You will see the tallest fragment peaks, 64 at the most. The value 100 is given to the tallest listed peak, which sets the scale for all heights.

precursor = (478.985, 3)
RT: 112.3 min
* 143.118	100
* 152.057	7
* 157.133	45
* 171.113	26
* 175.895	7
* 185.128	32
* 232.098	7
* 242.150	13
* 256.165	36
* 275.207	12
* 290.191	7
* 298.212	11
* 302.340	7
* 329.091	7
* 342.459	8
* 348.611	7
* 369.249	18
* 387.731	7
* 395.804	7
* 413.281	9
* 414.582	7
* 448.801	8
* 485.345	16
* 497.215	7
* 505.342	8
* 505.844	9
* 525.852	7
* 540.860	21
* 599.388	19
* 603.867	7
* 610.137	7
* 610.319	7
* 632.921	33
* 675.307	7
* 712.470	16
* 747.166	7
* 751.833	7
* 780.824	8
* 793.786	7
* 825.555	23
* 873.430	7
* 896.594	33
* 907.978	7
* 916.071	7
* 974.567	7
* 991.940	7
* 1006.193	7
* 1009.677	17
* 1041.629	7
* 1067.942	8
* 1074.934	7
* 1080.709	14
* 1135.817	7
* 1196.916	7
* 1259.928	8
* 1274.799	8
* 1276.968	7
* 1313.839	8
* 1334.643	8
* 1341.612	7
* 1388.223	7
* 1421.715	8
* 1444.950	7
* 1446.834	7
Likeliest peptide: GLAIALAILNPIKK [0.99]
Modified residues: none | Elemental formula: C68H123N17O16 | Bond coverage: 10 of 13 | Precursor neutral mass: 1433.933 Da
Peak labels: {"143.118": "a_2", "157.133": "int. LA-CO", "171.113": "b_2", "185.128": "int. LA", "242.150": "b_3", "256.165": "int. AIA", "275.207": "y_2", "298.212": "int. LAI", "369.249": "int. LAIA", "413.281": "y_7++", "448.801": "y_8++", "485.345": "y_4", "505.342": "y_9++", "505.844": "y_9++ iso1", "540.860": "y_10++", "599.388": "y_5", "632.921": "y_12++", "712.470": "y_6", "825.555": "y_7", "896.594": "y_8", "1009.677": "y_9", "1080.709": "y_10"}

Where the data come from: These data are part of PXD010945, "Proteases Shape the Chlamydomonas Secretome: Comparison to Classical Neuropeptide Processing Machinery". The sample was sourced from Chlamydomonas reinhardtii. Experimental condition: material: soluble secretome of mating gametes; extract: SDS-PAGE gel slice, tryptic digest. Enzymatic digestion was performed using trypsin. Spectra from Orbitrap Fusion.